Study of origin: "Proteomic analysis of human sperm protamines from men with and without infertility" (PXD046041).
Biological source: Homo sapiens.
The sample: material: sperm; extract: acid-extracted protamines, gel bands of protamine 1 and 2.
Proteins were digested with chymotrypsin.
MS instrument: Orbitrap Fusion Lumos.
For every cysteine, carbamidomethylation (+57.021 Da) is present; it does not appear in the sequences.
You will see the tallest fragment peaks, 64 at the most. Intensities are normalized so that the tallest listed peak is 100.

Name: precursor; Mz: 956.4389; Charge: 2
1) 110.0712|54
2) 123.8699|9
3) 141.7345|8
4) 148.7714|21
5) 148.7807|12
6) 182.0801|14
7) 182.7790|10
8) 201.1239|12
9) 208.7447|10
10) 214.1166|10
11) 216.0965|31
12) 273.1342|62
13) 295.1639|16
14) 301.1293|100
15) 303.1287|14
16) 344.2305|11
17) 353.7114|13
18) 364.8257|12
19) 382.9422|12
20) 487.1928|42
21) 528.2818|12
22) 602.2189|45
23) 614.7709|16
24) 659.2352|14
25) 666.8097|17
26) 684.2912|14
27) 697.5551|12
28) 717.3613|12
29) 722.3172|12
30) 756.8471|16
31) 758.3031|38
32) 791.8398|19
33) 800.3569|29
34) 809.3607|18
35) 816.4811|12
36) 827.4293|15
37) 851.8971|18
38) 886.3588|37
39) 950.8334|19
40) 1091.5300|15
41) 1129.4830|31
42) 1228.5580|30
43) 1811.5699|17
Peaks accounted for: 182.0801 -> y1 +Y, 295.1639 -> y2 +I, 301.1293 -> b2 +HY, 487.1928 -> b4 +GE, 602.2189 -> b5 +N(deam), 659.2352 -> b6 +G, 758.3031 -> b7 +V, 886.3588 -> b8 +Q, 1129.4830 -> b10 +KD, 1228.5580 -> b11 +V, 614.7709 -> b11²⁺, 722.3172 -> b13²⁺ +SQ, 809.3607 -> b15²⁺ +SS, 756.8471 -> b14-H2O²⁺, 800.3569 -> b15-H2O²⁺, 273.1342 -> a2, 201.1239 -> SI internal, 216.0965 -> SQ internal, 303.1287 -> SQS internal, 110.0712 -> immonium H
Assignment: HYGEN(deam)GVQKDVSQSSIY
Confidence: 99%
Runners-up: none close
Chemical formula: C82H122N22O31 | Calculated monoisotopic mass: 1910.8646 Da | Mass error: -0.7 ppm | Share of listed intensity explained: 67% | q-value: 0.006 | Taxon: Homo sapiens | Observed mass: 1910.863 Da